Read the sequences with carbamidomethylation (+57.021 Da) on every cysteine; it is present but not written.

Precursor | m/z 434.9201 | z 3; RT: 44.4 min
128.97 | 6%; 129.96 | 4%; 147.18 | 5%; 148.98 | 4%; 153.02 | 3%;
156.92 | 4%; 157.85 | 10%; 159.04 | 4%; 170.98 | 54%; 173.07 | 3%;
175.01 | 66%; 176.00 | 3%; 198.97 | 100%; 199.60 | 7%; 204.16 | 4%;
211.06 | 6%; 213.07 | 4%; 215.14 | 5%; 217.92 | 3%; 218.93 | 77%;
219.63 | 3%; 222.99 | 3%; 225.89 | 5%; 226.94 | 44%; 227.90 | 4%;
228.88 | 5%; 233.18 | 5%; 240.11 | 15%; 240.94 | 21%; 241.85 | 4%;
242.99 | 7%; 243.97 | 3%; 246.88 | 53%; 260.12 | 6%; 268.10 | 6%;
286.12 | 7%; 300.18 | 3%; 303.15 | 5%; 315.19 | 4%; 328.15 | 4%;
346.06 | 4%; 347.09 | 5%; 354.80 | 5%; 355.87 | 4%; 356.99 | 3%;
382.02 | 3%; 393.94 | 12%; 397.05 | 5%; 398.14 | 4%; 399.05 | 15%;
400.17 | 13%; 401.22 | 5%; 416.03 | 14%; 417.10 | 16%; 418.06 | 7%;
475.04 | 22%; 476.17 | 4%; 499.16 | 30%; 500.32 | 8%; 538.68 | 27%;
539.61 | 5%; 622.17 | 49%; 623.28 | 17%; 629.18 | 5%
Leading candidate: GLPQPEAHGRIK
Posterior probability: 50%
Neutral mass: 1301.738 Da
Fragment annotation: b2 170.98; b6 622.17; b5-H2O 475.04; a3 240.11; y3-NH3 399.05; y2 260.12; b3 268.10

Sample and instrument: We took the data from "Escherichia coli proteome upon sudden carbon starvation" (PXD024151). The sample was prepared from Escherichia coli. The proteins were cleaved with trypsin. How were the spectra acquired? On LTQ Orbitrap Elite, using CID. Low-resolution MS/MS; allow 0.5 m/z on fragment masses.